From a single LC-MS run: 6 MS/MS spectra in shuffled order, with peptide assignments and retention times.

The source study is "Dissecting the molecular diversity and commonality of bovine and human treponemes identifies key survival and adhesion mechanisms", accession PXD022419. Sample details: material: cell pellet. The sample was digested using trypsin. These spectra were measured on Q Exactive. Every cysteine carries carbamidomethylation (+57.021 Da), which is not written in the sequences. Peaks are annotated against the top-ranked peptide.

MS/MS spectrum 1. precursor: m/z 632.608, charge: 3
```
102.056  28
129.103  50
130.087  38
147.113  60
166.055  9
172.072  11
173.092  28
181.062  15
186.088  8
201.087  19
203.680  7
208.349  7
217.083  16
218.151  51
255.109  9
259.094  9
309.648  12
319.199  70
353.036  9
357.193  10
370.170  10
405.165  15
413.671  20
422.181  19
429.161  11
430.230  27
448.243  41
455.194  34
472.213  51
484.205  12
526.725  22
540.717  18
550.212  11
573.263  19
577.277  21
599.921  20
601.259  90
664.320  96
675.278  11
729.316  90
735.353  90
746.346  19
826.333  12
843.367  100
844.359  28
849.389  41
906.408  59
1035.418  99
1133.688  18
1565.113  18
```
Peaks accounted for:
ion	m/z
y1 +K	147.113
y2 +A	218.151
y3 +T	319.199
y4 +E	448.243
y5 +E	577.277
y6 +S	664.320
y7 +A	735.353
y8 +N	849.389
y9 +G	906.408
b2 +AE	201.087
b3 +R	357.193
b4 +D	472.213
b5 +E	601.259
b6 +Q	729.316
b7 +N	843.367
b7^2	422.181
y1-18	129.103
y1-17	130.087
y4-18	430.230
b4-17	455.194
b7-17	826.333
b7-17^2	413.671
a2	173.092
a5	573.263
internal GN	172.072
internal NA	186.088
internal SE	217.083
internal EE	259.094
imm E	102.056
Peptide: AERDEQNM(ox)GNASEETAK
Reliability: secure
Recorded at 13.8 min

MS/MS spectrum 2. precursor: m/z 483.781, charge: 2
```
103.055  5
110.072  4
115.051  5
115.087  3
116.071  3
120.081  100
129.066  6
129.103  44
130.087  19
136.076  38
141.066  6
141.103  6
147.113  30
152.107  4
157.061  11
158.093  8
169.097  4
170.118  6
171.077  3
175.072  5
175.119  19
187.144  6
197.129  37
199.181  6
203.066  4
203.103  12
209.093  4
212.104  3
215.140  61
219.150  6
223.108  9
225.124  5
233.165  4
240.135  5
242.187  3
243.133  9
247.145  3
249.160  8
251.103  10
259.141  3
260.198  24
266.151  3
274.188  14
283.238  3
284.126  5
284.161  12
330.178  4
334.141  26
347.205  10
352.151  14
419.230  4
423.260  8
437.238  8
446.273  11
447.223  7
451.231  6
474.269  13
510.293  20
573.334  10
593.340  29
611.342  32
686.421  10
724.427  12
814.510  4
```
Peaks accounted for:
ion	m/z
y1 +K	147.113
y2 +I	260.198
y3 +Y	423.260
y4 +S	510.293
y5 +T	611.342
y6 +L	724.427
b2 +EL	243.133
y1-18	129.103
y1-17	130.087
y2-18	242.187
b2-18	225.124
a2	215.140
internal TSY-18	334.141
internal TSY	352.151
imm Y	136.076
Peptide: ELLTSYIK
Reliability: secure
Recorded at 48.3 min

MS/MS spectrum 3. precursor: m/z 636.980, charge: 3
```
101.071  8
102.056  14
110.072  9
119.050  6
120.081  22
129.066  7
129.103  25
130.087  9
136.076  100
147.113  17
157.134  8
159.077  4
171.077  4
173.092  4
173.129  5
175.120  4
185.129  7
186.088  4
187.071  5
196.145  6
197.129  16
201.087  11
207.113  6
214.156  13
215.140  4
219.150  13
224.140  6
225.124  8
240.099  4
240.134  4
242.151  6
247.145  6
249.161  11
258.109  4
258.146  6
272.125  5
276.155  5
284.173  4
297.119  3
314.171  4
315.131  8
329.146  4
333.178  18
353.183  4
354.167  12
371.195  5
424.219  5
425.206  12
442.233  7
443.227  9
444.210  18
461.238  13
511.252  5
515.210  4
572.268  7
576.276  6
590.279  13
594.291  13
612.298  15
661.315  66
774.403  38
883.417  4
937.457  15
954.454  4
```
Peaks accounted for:
ion	m/z
y1 +K	147.113
y2 +E	276.155
y3 +G	333.178
y4 +Q	461.238
y5 +E	590.279
y6 +A	661.315
y7 +I	774.403
y8 +Y	937.457
y17^3	594.291
b2 +QI	242.151
b3 +E	371.195
b4 +A	442.233
y1-18	129.103
y1-17	130.087
y2-18	258.146
y4-18	443.227
y4-17	444.210
y5-18	572.268
b2-18	224.140
b2-17	225.124
b3-18	353.183
b3-17	354.167
b4-18	424.219
b4-17	425.206
b5-18	511.252
b6-18	612.298
b9-18	883.417
b10-18	954.454
a1	101.071
a2	214.156
internal IA-28	157.134
internal AS	159.077
internal EA-28	173.092
internal IA	185.129
internal QG	186.088
internal DA	187.071
internal EA	201.087
internal EQ-18	240.099
internal EQ	258.109
internal VGD	272.125
internal EQG-18	297.119
internal IEA	314.171
internal EQG	315.131
internal AEQ	329.146
imm E	102.056
imm Y	136.076
Peptide: QIEASTVGDAYIAEQGEK
Reliability: secure
Recorded at 44.8 min

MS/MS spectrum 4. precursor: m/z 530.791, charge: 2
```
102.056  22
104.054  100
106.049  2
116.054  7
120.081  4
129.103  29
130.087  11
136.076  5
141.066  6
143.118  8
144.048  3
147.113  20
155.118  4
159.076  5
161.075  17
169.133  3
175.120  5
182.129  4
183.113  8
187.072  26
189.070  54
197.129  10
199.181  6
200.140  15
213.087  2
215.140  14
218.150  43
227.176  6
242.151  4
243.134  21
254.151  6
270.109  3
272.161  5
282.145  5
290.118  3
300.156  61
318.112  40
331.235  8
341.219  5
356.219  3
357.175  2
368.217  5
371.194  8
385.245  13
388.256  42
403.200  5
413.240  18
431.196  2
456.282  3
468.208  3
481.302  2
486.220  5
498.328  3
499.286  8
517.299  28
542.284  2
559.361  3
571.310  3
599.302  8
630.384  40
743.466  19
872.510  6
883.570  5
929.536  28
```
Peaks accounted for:
ion	m/z
y1 +K	147.113
y2 +A	218.150
y3 +I	331.235
y4 +G	388.256
y5 +E	517.299
y6 +L	630.384
y7 +I	743.466
y8 +E	872.510
y9 +G	929.536
b2 +MG	189.070
b3 +E	318.112
b4 +I	431.196
y1-18	129.103
y1-17	130.087
y2-18	200.140
y5-18	499.286
a2	161.075
a3	290.118
a4	403.200
internal GE-28	159.076
internal GE	187.072
internal IL-28	199.181
internal EI-28	215.140
internal IL	227.176
internal GIA	242.151
internal EI	243.134
internal GEI-18	282.145
internal GEI	300.156
internal EIL	356.219
internal EGIA	371.194
internal GEIL	413.240
imm E	102.056
imm M	104.054
Peptide: MGEILEGIAK
Reliability: secure
Recorded at 49.7 min

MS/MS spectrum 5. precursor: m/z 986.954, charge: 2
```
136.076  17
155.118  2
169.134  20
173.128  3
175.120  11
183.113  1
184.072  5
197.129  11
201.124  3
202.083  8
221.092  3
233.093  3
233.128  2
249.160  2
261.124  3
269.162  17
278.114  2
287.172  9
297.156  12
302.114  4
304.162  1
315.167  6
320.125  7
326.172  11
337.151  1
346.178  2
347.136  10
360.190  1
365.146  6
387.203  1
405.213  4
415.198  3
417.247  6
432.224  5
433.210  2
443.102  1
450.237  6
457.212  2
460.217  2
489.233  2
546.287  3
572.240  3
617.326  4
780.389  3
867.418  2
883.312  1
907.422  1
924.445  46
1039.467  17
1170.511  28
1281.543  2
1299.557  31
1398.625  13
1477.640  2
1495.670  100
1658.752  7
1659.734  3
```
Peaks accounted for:
ion	m/z
y1 +R	175.120
y2 +E	304.162
y3 +I	417.247
y4 +E	546.287
y5 +A	617.326
y6 +Y	780.389
y7 +S	867.418
y8 +G	924.445
y9 +D	1039.467
y10 +M	1170.511
y11 +E	1299.557
y12 +V	1398.625
y13 +P	1495.670
y14 +Y	1658.752
b3 +GGS	202.083
b4 +I	315.167
y8-17	907.422
y11-18	1281.543
b3-18	184.072
b4-18	297.156
b5-18	460.217
a4	287.172
internal PV-28	169.134
internal SI-28	173.128
internal SI-18	183.113
internal PV	197.129
internal SI	201.124
internal YP-28	233.128
internal YP	261.124
internal PVE	326.172
internal YPV	360.190
internal PVEM	457.212
internal YPVE	489.233
internal PVEMD	572.240
imm Y	136.076
Peptide: GGSIYPVEMDGSYAEIER
Reliability: secure
Recorded at 56.5 min

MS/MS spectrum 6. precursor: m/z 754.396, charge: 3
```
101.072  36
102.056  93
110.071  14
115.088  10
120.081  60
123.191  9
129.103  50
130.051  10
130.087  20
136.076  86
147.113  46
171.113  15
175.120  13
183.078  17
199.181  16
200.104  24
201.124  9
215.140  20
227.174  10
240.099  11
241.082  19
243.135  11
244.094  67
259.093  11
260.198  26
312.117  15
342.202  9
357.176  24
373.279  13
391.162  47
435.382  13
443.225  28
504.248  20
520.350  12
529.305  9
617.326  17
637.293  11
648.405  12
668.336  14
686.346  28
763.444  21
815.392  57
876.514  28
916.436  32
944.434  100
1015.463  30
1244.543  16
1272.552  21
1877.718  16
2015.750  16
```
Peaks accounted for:
ion	m/z
y1 +K	147.113
y2 +I	260.198
y3 +I	373.279
y4 +F	520.350
y5 +Q	648.405
y6 +D	763.444
y7 +I	876.514
b6	686.346
b7 +E	815.392
b8 +E	944.434
b9 +A	1015.463
b11 +QE	1272.552
y1-18	129.103
y1-17	130.087
b6-18	668.336
a1	102.056
a8	916.436
internal LI-28	199.181
internal AQ	200.104
internal LT	215.140
internal LI	227.174
internal EE-18	241.082
internal EL	243.135
internal DQ	244.094
internal EE	259.093
internal LID	342.202
internal IDQ	357.176
internal DQF	391.162
internal IDQF	504.248
imm Q	101.072
imm F	120.081
Peptide: EGRLTEEEAQELIDQFIIK
Reliability: secure
Recorded at 75.3 min